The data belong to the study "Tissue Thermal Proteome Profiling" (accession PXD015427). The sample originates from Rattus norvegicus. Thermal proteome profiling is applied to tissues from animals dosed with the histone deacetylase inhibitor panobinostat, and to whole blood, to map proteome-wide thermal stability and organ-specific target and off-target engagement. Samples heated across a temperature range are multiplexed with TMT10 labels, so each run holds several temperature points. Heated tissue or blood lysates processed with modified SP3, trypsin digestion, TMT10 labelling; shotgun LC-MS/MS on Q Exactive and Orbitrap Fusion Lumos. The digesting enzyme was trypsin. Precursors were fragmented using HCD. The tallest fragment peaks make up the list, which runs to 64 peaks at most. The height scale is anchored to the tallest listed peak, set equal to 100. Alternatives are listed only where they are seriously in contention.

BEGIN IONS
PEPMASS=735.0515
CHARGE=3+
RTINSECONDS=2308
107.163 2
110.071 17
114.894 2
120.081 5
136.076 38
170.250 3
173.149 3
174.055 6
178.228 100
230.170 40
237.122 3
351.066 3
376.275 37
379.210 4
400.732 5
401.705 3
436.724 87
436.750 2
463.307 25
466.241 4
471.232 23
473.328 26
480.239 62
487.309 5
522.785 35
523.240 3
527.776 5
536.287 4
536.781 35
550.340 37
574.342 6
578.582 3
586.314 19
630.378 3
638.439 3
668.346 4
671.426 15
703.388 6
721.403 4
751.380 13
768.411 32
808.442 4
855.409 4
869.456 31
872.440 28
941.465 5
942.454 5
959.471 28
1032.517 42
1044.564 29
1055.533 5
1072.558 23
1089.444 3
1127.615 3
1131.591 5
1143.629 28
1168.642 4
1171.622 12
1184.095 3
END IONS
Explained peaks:
y1 376.28
y2 463.31
y3 550.34
y4 768.41
y5 869.46
y6 1032.52
y7 1131.59
b5^2 379.21
b6 872.44
b6^2 436.72
b7 959.47
b7^2 480.24
b8 1072.56
b8^2 536.78
b9 1171.62
b9^2 586.31
y4-17 751.38
b6-17 855.41
b7-18 941.47
b7-17 942.45
b7-18^2 471.23
b8-17 1055.53
b8-18^2 527.78
a8 1044.56
a9 1143.63
imm Y 136.08
intact tag 230.17
Shortlist:
1) [TMT6plex]-RGNAEDSLVYTW[Dioxidation]SSK[TMT6plex] [0.90]
Theoretical neutral mass: 2202.1323 Da; Mass error: +0.2 ppm; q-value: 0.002; Organism: Rattus norvegicus; Measured neutral mass: 2202.133 Da